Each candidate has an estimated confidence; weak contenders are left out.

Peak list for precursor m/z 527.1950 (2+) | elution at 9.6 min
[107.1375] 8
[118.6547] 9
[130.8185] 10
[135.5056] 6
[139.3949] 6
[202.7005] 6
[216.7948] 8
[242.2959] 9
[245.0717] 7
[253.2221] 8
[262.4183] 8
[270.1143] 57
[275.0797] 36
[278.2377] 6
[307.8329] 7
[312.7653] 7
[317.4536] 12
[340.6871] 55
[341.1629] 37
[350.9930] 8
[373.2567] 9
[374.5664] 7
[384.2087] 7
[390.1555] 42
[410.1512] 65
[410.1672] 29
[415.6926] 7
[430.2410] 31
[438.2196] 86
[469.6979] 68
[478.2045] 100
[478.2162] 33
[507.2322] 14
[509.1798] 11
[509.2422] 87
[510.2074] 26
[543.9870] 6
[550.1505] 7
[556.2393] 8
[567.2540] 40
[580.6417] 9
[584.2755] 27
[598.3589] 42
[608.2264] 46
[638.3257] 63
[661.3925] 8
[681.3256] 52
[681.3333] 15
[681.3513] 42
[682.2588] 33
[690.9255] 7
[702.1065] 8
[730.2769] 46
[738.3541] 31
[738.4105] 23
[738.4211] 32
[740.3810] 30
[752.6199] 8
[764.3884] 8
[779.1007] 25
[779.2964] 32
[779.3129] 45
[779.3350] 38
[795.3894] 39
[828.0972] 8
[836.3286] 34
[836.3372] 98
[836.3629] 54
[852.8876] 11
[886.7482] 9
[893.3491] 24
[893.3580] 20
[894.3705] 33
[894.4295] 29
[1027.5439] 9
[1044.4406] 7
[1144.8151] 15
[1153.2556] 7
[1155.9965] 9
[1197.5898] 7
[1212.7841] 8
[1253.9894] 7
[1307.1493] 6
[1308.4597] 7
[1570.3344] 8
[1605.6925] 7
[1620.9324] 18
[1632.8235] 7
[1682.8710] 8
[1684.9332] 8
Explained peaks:
510.2074,y4
682.2588,y6
779.3129,y7
390.1555,y7(2+)
836.3286,y8
893.3491,y9
275.0797,b3
584.2755,y6-H3PO4
681.3333,y7-H3PO4
341.1629,y7-H3PO4(2+)
738.3541,y8-H3PO4
410.1512,y8-NH3(2+)
478.2045,prec-H3PO4(2+)
Top hit: C[+57.0215]GGPGDAS[+79.9663]PR (confidence 99%)
PTMs: carbamidomethylation on C1 and phosphorylation on S8 | Calculated mass: 1052.3747 Da | Intensity explained: 24% | Bonds covered: 5 of 9 | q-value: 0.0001 | Species: Homo sapiens | Residues whose order the peaks leave open: G5-D6, A7-R10

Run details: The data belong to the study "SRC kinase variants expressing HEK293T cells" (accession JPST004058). The sample is from Homo sapiens. The sample: strain: HEK293T; material: cell lysate; extract: TiO2 phosphopeptide enrichment. Proteolysis: trypsin.